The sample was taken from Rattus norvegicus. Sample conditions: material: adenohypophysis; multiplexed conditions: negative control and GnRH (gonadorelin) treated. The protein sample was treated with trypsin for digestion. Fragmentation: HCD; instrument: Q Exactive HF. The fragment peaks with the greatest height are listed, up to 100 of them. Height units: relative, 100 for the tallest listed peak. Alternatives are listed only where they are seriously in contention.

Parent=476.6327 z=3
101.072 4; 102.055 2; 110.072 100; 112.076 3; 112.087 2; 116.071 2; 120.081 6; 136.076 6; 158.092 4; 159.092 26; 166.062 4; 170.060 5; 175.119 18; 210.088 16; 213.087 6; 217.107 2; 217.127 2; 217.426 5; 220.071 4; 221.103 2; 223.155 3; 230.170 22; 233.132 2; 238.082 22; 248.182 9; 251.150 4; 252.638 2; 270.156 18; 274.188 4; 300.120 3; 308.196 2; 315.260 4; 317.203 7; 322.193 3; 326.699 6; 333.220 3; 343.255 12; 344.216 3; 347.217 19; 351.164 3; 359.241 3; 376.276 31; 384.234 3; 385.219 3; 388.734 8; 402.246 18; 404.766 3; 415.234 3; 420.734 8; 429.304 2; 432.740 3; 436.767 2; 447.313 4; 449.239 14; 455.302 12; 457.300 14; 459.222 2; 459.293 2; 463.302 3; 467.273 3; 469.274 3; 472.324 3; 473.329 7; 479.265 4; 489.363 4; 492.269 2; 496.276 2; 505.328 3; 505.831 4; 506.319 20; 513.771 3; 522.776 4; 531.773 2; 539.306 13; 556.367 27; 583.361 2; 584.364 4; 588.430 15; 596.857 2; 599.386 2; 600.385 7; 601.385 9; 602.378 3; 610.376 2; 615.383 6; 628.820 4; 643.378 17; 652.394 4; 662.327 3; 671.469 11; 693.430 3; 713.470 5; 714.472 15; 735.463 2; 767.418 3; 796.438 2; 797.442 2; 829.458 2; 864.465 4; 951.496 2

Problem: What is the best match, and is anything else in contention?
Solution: (+229.16)-NIVHM(+15.99)LVK(+229.16) (confidence 0.99)

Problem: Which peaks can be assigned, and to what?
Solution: H immonium at 110.072, y1 at 376.276, b3 at 556.367, whole tag at 230.170, b4²⁺ at 347.217, y3 at 588.430, b2 at 457.300, precursor-CH4SO³⁺ at 455.302, y4-CH4SO at 671.469, b5²⁺ at 420.734, b4 at 693.430, y5-CH4SO²⁺ at 404.766, b1 at 344.216, a2 at 429.304, y5²⁺ at 436.767, y4 at 735.463